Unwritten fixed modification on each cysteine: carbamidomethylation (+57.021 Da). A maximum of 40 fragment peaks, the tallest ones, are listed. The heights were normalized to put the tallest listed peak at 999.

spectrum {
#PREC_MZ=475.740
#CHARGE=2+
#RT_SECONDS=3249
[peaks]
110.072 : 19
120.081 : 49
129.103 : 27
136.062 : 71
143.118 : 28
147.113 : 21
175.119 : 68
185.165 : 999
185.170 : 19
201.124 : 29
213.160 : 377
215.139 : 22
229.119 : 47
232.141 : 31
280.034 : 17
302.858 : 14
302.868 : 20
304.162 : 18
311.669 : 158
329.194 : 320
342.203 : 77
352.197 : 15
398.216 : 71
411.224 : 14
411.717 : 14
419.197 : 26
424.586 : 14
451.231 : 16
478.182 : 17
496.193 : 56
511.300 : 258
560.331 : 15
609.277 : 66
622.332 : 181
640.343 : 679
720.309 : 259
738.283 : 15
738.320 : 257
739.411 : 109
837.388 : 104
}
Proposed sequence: LVELS(ph)PGR 99%
Chemical formula: C38H68N11O15P; Calculated mass: 949.4634 Da; Explained intensity: 83%; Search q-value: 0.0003; Protein match: Afadin (AFDN, P55196); Location: 387-394; Species: Homo sapiens; Precursor neutral mass: 949.465 Da; Specificity: one end was not made by the enzyme
Peak annotations:
185.165: a2
640.343: y6-H3PO4
213.160: b2
329.194: y3
720.309: y6-H2O
511.300: y5-H3PO4
738.320: y6
739.411: y7-H3PO4
837.388: y7
342.203: b3
398.216: y4-H3PO4
175.119: y1
609.277: y5
496.193: y4
229.119: internal VE
232.141: y2
201.124: internal VE-CO
419.197: y7(2+)
478.182: y4-H2O

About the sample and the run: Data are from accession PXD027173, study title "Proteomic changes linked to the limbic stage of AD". Source species: Homo sapiens. Sample conditions: material: brain tissue, entorhinal cortex; clinical group: Alzheimer's disease (Braak stage III-IV); extract: Fe(III)-IMAC phosphopeptide enrichment. The protease used was trypsin. Which instrument and fragmentation? Q Exactive HF and HCD.